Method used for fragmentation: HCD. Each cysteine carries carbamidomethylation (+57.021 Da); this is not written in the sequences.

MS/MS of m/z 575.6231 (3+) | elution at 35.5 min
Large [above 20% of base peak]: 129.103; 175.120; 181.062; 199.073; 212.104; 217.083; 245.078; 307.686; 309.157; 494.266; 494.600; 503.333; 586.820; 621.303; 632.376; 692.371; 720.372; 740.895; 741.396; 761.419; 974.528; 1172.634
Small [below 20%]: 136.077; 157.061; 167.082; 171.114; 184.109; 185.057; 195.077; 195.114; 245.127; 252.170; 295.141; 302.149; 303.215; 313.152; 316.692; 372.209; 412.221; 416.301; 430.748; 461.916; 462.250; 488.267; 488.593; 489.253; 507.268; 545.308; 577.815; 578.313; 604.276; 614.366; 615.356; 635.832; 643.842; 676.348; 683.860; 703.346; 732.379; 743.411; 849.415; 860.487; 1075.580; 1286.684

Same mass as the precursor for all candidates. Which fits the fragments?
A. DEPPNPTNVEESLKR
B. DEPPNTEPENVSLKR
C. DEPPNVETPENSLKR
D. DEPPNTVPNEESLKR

DEPPNPTNVEESLKR, listed as A. A count of matched b and y ions gives 19 for A, 12 for B, 12 for C and 15 for D.

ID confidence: 99%
Peak assignments:
494.600,y13+++ isotope
741.396,y13++ isotope
632.376,y5+
621.303,internal PPNPTN
761.419,y6+
740.895,y13++
217.083,a2+
494.266,y13+++
586.820,y10++
503.333,y4+
175.120,y1+
212.104,internal PN
1172.634,y10+
309.157,internal PPN
245.078,b2+
692.371,y12++
974.528,y8+
307.686,y5-H2O++
860.487,y7+
743.411,y6-H2O+
303.215,y2+
643.842,y11++
372.209,y6-H2O++
252.170,y4++
614.366,y5-H2O+
416.301,y3+
1075.580,y9+
313.152,internal NPT
316.692,y5++
462.250,y12+++ isotope
184.109,internal PN-CO
578.313,y10-H2O++ isotope
430.748,y7++
732.379,y13-NH3++
577.815,y10-H2O++
461.916,y12+++
683.860,y12-NH3++
195.114,internal PP
1286.684,y11+
412.221,internal PTNV
295.141,internal NPT-H2O